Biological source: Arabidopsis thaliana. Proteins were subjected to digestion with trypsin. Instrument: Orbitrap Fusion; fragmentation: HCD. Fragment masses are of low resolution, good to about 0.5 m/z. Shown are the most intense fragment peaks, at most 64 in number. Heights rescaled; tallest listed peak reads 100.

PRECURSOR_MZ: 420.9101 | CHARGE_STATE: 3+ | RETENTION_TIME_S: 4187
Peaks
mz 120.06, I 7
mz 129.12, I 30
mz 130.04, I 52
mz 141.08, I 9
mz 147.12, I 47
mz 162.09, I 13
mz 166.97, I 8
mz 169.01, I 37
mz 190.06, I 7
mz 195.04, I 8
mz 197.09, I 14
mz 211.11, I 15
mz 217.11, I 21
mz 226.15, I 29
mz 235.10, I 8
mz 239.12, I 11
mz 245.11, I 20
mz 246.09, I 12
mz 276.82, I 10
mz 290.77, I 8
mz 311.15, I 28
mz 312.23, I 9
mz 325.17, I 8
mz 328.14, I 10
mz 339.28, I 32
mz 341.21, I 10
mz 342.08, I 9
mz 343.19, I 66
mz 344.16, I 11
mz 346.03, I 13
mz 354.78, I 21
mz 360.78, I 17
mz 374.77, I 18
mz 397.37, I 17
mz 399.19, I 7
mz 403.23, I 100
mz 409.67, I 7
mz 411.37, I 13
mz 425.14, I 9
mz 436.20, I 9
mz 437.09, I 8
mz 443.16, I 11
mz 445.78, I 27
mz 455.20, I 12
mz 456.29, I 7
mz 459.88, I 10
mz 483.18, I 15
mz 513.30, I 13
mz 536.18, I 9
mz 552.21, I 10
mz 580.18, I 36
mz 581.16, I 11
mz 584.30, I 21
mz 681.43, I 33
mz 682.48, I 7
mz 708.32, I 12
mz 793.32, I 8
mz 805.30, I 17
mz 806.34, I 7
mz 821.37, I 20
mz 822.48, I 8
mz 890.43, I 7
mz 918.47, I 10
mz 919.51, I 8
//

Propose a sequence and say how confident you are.
PPFTHPAGLPVK
Confidence: confident

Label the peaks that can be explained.
* 120.06 = F immonium
* 129.12 = y1-H2O
* 130.04 = y1-NH3
* 147.12 = y1
* 166.97 = a2
* 195.04 = b2
* 246.09 = y2
* 290.77 = b5²⁺
* 325.17 = y3-H2O
* 339.28 = b6²⁺
* 341.21 = y7²⁺
* 343.19 = y3
* 374.77 = b7²⁺
* 403.23 = b8²⁺
* 409.67 = y8²⁺
* 425.14 = b4-H2O
* 443.16 = b4
* 459.88 = b9²⁺
* 513.30 = y5
* 552.21 = a5
* 580.18 = b5
* 581.16 = b5 iso1
* 584.30 = y6
* 681.43 = y7
* 682.48 = y7 iso1
* 805.30 = b8
* 806.34 = b8 iso1
* 890.43 = a9
* 918.47 = b9

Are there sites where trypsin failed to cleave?
No, none.